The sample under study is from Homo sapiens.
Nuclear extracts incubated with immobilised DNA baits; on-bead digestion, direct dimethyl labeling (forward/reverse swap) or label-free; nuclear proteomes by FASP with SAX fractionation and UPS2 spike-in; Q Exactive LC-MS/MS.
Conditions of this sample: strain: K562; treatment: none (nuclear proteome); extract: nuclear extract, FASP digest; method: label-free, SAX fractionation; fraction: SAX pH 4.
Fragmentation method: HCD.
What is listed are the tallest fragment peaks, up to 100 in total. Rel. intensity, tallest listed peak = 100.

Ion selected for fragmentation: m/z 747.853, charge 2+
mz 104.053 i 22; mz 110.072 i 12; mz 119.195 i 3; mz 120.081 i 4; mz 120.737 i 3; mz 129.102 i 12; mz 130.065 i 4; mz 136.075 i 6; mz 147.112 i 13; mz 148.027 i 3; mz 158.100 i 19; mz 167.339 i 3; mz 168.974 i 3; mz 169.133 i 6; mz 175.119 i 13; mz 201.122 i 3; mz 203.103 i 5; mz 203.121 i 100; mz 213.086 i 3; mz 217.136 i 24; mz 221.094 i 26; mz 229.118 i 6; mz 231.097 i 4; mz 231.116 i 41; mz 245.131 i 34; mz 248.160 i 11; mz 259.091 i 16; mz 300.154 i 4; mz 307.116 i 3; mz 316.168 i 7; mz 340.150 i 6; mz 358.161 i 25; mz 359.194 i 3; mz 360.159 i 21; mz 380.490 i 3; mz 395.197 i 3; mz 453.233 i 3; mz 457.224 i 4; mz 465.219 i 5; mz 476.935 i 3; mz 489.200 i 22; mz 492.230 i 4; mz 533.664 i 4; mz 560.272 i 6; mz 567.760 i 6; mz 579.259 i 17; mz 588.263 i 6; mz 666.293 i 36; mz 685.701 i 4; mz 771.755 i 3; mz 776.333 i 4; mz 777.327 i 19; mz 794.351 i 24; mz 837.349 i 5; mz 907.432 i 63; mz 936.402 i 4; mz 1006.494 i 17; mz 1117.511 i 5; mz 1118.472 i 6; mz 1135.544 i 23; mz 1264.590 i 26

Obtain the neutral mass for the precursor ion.
Mass (neutral) 1493.691 Da, computed as (m/z − 1.00728) × 2.

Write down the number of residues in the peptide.
Number of residues: 13.

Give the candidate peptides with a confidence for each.
MVEEVLQSSDETK (99%)

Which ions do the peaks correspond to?
104.053  imm. M
129.102  y1-18
147.112  y1
201.122  int(VE-28)
203.103  int(ET-28)
203.121  a2
213.086  int(ET-18)
229.118  int(VE)
231.097  int(ET)
231.116  b2
248.160  y2
259.091  int(EE)
340.150  int(VEE-18)
358.161  int(VEE)
359.194  y3-18
360.159  b3
489.200  b4
492.230  y4
560.272  a5
579.259  y5
588.263  b5
666.293  y6
776.333  y7-18
777.327  y7-17
794.351  y7
907.432  y8
1006.494  y9
1135.544  y10
1264.590  y11

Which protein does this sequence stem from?
Ethylmalonyl-CoA decarboxylase (ECHDC1, Q9NTX5), residues 228 to 240.

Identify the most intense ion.
Assignment for m/z 203.121: a2, i.e. the first 2 residues (MV), charge 1+, minus CO.

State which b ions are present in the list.
b2, b3, b4 and b5.

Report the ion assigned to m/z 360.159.
m/z 360.159 is assigned as b3, that is, the first 3 residues (MVE), charge 1+.